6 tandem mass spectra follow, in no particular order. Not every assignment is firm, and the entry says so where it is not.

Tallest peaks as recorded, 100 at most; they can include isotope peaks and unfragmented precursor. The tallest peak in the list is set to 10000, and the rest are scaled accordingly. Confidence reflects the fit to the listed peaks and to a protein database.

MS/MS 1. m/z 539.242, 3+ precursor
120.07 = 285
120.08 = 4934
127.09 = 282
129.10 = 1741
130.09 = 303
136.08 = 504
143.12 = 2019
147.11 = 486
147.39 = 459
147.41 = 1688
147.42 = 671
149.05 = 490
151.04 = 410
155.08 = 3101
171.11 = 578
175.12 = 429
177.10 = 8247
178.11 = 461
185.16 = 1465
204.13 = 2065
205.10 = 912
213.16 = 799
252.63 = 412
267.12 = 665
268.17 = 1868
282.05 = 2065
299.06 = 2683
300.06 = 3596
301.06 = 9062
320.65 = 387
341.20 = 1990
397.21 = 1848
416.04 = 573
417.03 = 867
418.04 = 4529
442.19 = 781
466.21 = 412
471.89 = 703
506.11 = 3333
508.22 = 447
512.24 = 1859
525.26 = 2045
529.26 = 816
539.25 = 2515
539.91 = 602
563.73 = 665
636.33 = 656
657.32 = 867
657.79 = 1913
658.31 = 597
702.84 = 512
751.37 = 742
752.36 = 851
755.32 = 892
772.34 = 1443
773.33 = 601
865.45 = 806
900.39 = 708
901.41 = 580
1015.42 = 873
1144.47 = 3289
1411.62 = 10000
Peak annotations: 147.11 y(1) | 204.13 y(2) | 341.20 y(3) | 657.32 y(5) | 772.34 y(6) | 900.39 y(7) | 1015.42 y(8) | 508.22 y(8)²⁺ | 1144.47 y(9) | 657.79 y(11)²⁺ | 1411.62 y(12) | 205.10 b(2) | 129.10 y(1)-H2O | 130.09 y(1)-NH3 | 525.26 y(4)-H2O | 320.65 y(5)-NH3²⁺ | 755.32 y(6)-NH3 | 442.19 y(7)-NH3²⁺ | 563.73 y(9)-H2O²⁺ | 177.10 a(2) | 127.09 PG-CO internal | 143.12 GI-CO internal | 155.08 PG internal | 171.11 GI internal | 268.17 PGI internal | 397.21 PGIE internal | 512.24 PGIED internal | 120.08 Imm-F | 178.11 a(2)+i
Hits: {"GFPGIEDQDNW[Oxidation]HGK": "fair"}

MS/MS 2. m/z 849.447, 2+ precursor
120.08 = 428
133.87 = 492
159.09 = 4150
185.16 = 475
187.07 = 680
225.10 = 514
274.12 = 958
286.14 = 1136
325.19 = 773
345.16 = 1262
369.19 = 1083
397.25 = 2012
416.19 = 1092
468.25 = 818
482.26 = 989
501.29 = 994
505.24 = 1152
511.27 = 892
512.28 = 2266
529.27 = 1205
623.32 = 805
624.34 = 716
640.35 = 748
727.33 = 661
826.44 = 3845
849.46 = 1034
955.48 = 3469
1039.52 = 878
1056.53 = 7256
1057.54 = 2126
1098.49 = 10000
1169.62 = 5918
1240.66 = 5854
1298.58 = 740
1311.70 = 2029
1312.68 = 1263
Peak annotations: 397.25 y(3) | 512.28 y(4) | 640.35 y(5) | 826.44 y(7) | 955.48 y(8) | 1056.53 y(9) | 1169.62 y(10) | 1240.66 y(11) | 1311.70 y(12) | 529.27 b(5) | 623.32 y(5)-NH3 | 1039.52 y(9)-NH3 | 369.19 b(3)-H2O | 511.27 b(5)-H2O | 274.12 SW internal | 345.16 SWA internal | 416.19 SWAA internal | 159.09 Imm-W
Hits: {"ISWAALTESVQN[Deamidated]HIK": "firm"}
Modified residues: deamidation on N12
Theoretical neutral mass: 1696.8784 Da
Bond coverage: 9 of 14
Order not shown by the fragments: I1-W3, S9-V10, H13-K15

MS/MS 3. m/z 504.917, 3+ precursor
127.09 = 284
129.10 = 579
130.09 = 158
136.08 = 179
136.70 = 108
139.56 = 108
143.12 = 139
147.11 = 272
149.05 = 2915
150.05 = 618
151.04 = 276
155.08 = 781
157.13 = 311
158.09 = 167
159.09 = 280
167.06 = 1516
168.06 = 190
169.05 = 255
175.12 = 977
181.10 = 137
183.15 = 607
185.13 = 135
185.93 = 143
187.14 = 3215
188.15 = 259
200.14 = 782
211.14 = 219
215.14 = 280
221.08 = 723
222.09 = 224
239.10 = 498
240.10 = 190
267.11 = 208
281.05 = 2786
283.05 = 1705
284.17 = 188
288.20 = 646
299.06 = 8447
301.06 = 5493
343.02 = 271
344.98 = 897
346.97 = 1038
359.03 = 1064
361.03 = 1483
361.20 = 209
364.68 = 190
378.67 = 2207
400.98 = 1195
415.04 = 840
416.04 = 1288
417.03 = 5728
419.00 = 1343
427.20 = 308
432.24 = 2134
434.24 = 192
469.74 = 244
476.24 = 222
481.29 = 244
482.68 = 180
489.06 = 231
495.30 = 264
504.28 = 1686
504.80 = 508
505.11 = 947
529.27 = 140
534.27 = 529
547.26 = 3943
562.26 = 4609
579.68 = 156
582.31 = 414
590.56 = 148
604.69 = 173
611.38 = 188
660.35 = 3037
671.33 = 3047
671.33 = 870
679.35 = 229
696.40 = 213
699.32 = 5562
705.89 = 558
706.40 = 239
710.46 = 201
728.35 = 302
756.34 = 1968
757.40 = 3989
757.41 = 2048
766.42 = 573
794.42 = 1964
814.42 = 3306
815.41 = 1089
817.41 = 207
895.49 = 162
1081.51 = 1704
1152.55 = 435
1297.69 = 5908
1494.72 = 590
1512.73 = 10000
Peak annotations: 175.12 y(1) | 361.20 y(2) | 432.24 y(3) | 547.26 y(4) | 660.35 y(5) | 757.40 y(6) | 814.42 y(7) | 562.26 b(4) | 699.32 b(5) | 756.34 b(6) | 378.67 b(6)²⁺ | 427.20 b(7)²⁺ | 1081.51 b(9) | 1152.55 b(10) | 158.09 y(1)-NH3 | 534.27 a(4) | 671.33 a(5) | 728.35 a(6) | 1512.73 p | 136.08 Imm-Y | 159.09 Imm-W
Hits: {"YRP[Oxidation]EHGPLDAWR": "fair"}

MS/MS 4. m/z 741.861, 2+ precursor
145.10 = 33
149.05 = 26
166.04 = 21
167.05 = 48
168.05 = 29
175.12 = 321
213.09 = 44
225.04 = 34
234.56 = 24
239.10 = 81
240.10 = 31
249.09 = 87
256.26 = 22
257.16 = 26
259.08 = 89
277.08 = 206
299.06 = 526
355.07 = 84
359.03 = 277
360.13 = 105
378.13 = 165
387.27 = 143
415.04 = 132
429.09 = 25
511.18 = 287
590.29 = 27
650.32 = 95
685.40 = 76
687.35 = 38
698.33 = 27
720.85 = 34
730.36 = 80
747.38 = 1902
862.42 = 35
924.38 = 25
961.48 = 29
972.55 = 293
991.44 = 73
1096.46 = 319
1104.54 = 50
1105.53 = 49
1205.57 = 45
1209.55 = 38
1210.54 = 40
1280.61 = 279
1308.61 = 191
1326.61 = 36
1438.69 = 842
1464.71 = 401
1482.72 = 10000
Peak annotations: 175.12 y(1) | 387.27 y(3) | 972.55 y(9) | 511.18 b(5) | 1096.46 b(11) | 1308.61 b(13) | 257.16 y(2)-NH3 | 590.29 y(11)-NH3²⁺ | 145.10 a(2) | 1280.61 a(13) | 1482.72 p
Hits: {"TANSDQATGVEIVR and a sodium ion in place of a proton (+21.982 Da), position not fixed by the fragments": "tentative"}

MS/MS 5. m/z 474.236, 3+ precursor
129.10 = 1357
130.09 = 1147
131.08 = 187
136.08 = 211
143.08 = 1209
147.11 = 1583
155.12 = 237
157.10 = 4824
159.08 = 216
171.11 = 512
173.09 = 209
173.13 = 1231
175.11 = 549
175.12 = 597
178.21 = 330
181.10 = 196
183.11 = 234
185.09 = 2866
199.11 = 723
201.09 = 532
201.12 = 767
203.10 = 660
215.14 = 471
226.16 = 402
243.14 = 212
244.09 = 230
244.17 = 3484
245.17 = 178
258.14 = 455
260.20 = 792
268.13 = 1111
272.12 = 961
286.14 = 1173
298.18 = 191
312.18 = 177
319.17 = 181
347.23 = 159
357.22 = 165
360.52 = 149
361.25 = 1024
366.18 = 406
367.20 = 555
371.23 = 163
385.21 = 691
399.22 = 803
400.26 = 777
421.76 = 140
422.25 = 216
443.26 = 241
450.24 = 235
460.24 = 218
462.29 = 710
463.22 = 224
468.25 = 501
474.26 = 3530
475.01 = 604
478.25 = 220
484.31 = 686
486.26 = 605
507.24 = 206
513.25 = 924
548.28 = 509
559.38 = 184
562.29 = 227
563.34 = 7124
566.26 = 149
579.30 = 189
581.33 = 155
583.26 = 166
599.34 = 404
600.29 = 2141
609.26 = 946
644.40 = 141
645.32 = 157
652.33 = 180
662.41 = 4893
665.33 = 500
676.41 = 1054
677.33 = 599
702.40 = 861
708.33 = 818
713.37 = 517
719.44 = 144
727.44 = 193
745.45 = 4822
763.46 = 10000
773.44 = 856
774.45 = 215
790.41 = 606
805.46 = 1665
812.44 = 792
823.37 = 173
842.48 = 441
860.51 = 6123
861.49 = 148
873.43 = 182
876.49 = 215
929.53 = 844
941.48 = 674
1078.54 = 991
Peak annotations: no assignments
Hits: none found

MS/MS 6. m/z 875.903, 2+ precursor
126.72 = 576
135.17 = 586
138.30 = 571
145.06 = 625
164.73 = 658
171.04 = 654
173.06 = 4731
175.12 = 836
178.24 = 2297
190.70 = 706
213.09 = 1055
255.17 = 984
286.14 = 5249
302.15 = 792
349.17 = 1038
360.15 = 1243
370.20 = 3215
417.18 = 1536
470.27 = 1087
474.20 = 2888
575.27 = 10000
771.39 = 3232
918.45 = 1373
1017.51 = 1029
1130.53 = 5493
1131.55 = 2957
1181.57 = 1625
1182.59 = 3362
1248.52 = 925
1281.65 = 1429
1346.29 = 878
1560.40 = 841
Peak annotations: 349.17 y(3) | 575.27 y(5) | 771.39 y(7) | 918.45 y(8) | 1130.53 y(10) | 173.06 b(1) | 286.14 b(2) | 417.18 b(3) | 474.20 b(4) | 145.06 a(1) | 213.09 PD internal | 302.15 IMG internal | 360.15 FPD internal
Hits: {"[Carbamyl]-EIMGFPDFPVPESDK": "good"}
Modified residues: carbamylation on the N-terminus
Theoretical neutral mass: 1749.7920 Da
Bond coverage: 9 of 14
Order not shown by the fragments: P6-D7, P9-V10, P11-E12, S13-K15

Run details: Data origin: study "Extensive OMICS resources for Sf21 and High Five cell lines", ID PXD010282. Organisms in this study: Spodoptera frugiperda and Trichoplusia ni. Peptides were generated by digestion with trypsin. Multiply charged fragments may be listed at their singly charged m/z, since the data were charge-deconvoluted.